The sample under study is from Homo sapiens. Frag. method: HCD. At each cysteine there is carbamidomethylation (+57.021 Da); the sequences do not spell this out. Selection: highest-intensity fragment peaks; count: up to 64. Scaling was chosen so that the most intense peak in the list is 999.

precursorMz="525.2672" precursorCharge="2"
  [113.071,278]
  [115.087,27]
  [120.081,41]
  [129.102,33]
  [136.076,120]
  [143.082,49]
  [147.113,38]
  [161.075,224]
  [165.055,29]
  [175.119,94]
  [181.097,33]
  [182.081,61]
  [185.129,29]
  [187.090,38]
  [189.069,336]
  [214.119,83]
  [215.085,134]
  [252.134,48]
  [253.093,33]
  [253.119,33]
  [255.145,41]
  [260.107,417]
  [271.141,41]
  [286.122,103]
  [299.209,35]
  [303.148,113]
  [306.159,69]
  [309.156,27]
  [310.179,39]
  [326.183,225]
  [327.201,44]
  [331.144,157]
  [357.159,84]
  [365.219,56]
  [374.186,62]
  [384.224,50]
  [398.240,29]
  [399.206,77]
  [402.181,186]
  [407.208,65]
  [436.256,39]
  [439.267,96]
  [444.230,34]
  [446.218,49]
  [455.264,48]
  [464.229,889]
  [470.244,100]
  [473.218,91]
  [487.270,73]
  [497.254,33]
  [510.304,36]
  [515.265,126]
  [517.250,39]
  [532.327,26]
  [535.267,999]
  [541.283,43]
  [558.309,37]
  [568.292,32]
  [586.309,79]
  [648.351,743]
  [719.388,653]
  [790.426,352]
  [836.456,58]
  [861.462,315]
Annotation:
- int(AA-CO), 115.087
- int(AA), 143.082
- a2, 161.075
- y1, 175.119
- int(AL), 185.129
- b2, 189.069
- int(AAA), 214.119
- b3, 260.107
- a4, 303.148
- y2, 306.159
- int(AAAL), 327.201
- b4, 331.144
- a5, 374.186
- b5, 402.181
- y3, 407.208
- y4-H2O, 446.218
- y4, 464.229
- a6, 487.270
- b6-H2O, 497.254
- b6, 515.265
- y5, 535.267
- a7, 558.309
- b7-H2O, 568.292
- b7, 586.309
- y6, 648.351
- y7, 719.388
- y8, 790.426
- y9, 861.462
Top hit: GMAAALAGTMR
ID confidence: very strong, 99%
Mods: none; Chemical formula: C42H76N14O13S2; Monoisotopic mass: 1048.5158 Da; Precursor mass error: +3.9 ppm; Intensity explained: 73%; Protein: Very long-chain specific acyl-CoA dehydrogenase, mitochondrial (ACADVL, P49748); Protein positions: 343-353; Species: Homo sapiens; Residues the ladder does not order: G1-M2